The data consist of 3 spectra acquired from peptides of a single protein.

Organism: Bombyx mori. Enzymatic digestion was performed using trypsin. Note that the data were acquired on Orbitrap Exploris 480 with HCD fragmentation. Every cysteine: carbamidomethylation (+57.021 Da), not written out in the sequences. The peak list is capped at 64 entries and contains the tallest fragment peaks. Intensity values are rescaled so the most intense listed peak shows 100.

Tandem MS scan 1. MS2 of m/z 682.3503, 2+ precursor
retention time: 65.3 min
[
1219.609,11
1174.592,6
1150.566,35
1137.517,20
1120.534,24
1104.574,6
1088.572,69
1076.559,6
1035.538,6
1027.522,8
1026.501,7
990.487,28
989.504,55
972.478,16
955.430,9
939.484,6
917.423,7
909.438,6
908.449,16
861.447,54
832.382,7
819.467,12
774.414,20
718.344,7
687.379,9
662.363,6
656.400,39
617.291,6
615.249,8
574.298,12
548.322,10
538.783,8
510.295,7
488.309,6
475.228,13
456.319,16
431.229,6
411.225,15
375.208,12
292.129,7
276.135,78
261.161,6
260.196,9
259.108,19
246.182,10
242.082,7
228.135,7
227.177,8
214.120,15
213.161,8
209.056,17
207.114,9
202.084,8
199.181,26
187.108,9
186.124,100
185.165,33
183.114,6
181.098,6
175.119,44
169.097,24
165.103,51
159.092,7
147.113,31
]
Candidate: FQVQSSLVNADR (confidence 99%)
Fragment ions:
[
1219.609,11 ?
1174.592,6 ?
1150.566,35 ?
1137.517,20 ?
1120.534,24 ?
1104.574,6 ?
1088.572,69 y10+
1076.559,6 ?
1035.538,6 ?
1027.522,8 ?
1026.501,7 ?
990.487,28 ?
989.504,55 y9+
972.478,16 y9-NH3+
955.430,9 ?
939.484,6 ?
917.423,7 ?
909.438,6 ?
908.449,16 ?
861.447,54 y8+
832.382,7 ?
819.467,12 ?
774.414,20 y7+
718.344,7 ?
687.379,9 y6+
662.363,6 ?
656.400,39 ?
617.291,6 ?
615.249,8 ?
574.298,12 y5+
548.322,10 ?
538.783,8 ?
510.295,7 ?
488.309,6 ?
475.228,13 y4+
456.319,16 ?
431.229,6 y8++
411.225,15 ?
375.208,12 b3+
292.129,7 ?
276.135,78 b2+
261.161,6 ?
260.196,9 ?
259.108,19 b2-NH3+
246.182,10 ?
242.082,7 ?
228.135,7 ?
227.177,8 ?
214.120,15 ?
213.161,8 ?
209.056,17 ?
207.114,9 ?
202.084,8 ?
199.181,26 ?
187.108,9 ?
186.124,100 ?
185.165,33 ?
183.114,6 ?
181.098,6 ?
175.119,44 y1+
169.097,24 ?
165.103,51 ?
159.092,7 ?
147.113,31 ?
]

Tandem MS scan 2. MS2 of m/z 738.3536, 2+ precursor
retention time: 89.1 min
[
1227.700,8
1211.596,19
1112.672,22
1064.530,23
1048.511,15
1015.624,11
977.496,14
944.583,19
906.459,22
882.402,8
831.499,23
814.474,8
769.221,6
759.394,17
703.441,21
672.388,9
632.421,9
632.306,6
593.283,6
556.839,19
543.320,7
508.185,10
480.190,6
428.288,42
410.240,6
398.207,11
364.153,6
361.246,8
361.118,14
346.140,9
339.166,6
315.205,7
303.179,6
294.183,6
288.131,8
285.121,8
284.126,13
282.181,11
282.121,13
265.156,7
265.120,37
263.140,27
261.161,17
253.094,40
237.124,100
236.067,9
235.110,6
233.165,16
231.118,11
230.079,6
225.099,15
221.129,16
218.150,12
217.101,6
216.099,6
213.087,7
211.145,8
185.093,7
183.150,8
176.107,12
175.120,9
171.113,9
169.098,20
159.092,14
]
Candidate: TYFSAFSEDPIAK (confidence 90%)
Fragment ions:
[
1227.700,8 ?
1211.596,19 y11+
1112.672,22 ?
1064.530,23 y10+
1048.511,15 ?
1015.624,11 ?
977.496,14 y9+
944.583,19 ?
906.459,22 y8+
882.402,8 ?
831.499,23 ?
814.474,8 ?
769.221,6 ?
759.394,17 y7+
703.441,21 ?
672.388,9 ?
632.421,9 ?
632.306,6 ?
593.283,6 ?
556.839,19 ?
543.320,7 y5+
508.185,10 ?
480.190,6 ?
428.288,42 y4+
410.240,6 ?
398.207,11 ?
364.153,6 ?
361.246,8 ?
361.118,14 ?
346.140,9 ?
339.166,6 ?
315.205,7 ?
303.179,6 ?
294.183,6 ?
288.131,8 ?
285.121,8 ?
284.126,13 ?
282.181,11 internal-PIA
282.121,13 ?
265.156,7 ?
265.120,37 b2+
263.140,27 ?
261.161,17 ?
253.094,40 ?
237.124,100 a2+
236.067,9 ?
235.110,6 ?
233.165,16 ?
231.118,11 ?
230.079,6 ?
225.099,15 ?
221.129,16 ?
218.150,12 y2+
217.101,6 ?
216.099,6 ?
213.087,7 ?
211.145,8 ?
185.093,7 ?
183.150,8 ?
176.107,12 ?
175.120,9 ?
171.113,9 ?
169.098,20 ?
159.092,14 ?
]
Probable co-eluting peptide: FTDPALQASALTIK, charge 2, m/z 738.41; its peaks: y3+ 361.246, b3+ 364.153, y7+ 703.441, y8+ 831.499, y9+ 944.583, y10+ 1015.624, y11+ 1112.672, y12+ 1227.700

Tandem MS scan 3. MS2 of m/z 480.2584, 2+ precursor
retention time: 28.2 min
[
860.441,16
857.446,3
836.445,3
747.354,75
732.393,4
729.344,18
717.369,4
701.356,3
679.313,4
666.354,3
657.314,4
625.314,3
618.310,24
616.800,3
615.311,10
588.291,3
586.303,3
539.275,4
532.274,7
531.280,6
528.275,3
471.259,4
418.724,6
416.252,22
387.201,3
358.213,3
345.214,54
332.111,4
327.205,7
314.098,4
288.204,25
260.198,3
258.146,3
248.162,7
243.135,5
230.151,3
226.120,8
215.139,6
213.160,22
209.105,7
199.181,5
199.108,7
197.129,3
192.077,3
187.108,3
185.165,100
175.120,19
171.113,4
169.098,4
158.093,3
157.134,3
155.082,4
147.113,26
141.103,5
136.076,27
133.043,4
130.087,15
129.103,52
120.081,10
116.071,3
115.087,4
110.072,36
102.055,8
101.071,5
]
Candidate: VIESDAPTK (confidence 99%)
Fragment ions:
[
860.441,16 y8+
857.446,3 ?
836.445,3 ?
747.354,75 y7+
732.393,4 ?
729.344,18 y7-H2O+
717.369,4 ?
701.356,3 ?
679.313,4 ?
666.354,3 ?
657.314,4 ?
625.314,3 ?
618.310,24 y6+
616.800,3 ?
615.311,10 ?
588.291,3 ?
586.303,3 ?
539.275,4 ?
532.274,7 ?
531.280,6 y5+
528.275,3 ?
471.259,4 ?
418.724,6 ?
416.252,22 y4+
387.201,3 ?
358.213,3 ?
345.214,54 y3+
332.111,4 internal-ESD
327.205,7 y3-H2O+
314.098,4 internal-ESD-H2O
288.204,25 ?
260.198,3 ?
258.146,3 ?
248.162,7 y2+
243.135,5 internal-IE
230.151,3 y2-H2O+
226.120,8 ?
215.139,6 internal-IE-CO
213.160,22 b2+
209.105,7 ?
199.181,5 ?
199.108,7 internal-PT
197.129,3 ?
192.077,3 ?
187.108,3 ?
185.165,100 a2+
175.120,19 ?
171.113,4 internal-PT-CO
169.098,4 internal-AP
158.093,3 ?
157.134,3 ?
155.082,4 ?
147.113,26 y1+
141.103,5 internal-AP-CO
136.076,27 ?
133.043,4 ?
130.087,15 y1-NH3+
129.103,52 y1-H2O+
120.081,10 ?
116.071,3 ?
115.087,4 ?
110.072,36 ?
102.055,8 imm(E)
101.071,5 ?
]

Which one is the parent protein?
Mitochondrial import receptor subunit TOM70 (A0A8R2AK54).

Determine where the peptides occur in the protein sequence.
FQVQSSLVNADR (176-187), TYFSAFSEDPIAK (216-228), VIESDAPTK (295-303).

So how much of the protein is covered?
Sequence coverage: 34/547 residues, 6%.